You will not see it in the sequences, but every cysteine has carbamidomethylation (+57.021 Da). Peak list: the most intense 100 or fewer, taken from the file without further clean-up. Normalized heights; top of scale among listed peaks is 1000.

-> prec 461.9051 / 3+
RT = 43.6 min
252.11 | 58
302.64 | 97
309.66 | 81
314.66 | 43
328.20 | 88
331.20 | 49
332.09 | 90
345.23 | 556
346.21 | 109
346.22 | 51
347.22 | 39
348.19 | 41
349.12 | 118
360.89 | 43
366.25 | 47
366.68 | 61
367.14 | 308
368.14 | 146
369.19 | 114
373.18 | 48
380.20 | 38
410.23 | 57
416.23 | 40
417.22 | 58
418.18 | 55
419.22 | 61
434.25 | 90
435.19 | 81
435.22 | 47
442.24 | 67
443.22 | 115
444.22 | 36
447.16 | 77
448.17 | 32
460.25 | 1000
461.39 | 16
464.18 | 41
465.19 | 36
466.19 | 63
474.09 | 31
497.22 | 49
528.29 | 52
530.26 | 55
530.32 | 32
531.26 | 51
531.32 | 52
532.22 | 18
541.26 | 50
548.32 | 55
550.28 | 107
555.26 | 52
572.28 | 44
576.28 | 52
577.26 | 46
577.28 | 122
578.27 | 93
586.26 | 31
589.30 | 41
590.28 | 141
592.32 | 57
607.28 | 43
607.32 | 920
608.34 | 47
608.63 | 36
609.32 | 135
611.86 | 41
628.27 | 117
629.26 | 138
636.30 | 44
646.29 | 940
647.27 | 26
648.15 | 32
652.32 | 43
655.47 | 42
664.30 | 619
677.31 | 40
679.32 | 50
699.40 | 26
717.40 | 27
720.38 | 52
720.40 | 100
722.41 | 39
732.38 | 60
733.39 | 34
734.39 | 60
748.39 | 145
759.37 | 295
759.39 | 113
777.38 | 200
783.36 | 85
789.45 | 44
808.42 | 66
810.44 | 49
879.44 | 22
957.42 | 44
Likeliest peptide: DNHPLSLFDGLR
ID confidence: 0.99
Also possible: nothing close
Chemical formula: C61H94N18O19 | Calculated monoisotopic mass: 1382.6943 Da | Precursor error: -0.6 ppm | Bonds covered: 7 of 11 | Organism: Caulobacter vibrioides | Precursor neutral mass: 1382.693 Da | Cleavage: one end was not made by the enzyme
Peak identities: y3 345.23, y4 460.25, y5 607.32, y6 720.40, b3 367.14, b4 464.18, b5 577.28, b6 664.30, b7 777.38, y3-NH3 328.20, y4-H2O 442.24, y4-NH3 443.22, y5-H2O 589.30, y5-NH3 590.28, b3-H2O 349.12, b4-NH3 447.16, b6-H2O 646.29, b6-NH3 647.27, b7-H2O 759.39, b7-H2O++ 380.20, a6 636.30, internal-NH 252.11, internal-SLF 348.19

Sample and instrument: Origin (species): Caulobacter vibrioides NA1000. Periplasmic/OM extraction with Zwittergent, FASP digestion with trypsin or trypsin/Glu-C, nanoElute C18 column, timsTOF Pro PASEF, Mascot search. Conditions of this sample: strain: NA1000; medium: PYE. The peptides result from digestion with trypsin. Mass spectrometer: timsTOF Pro.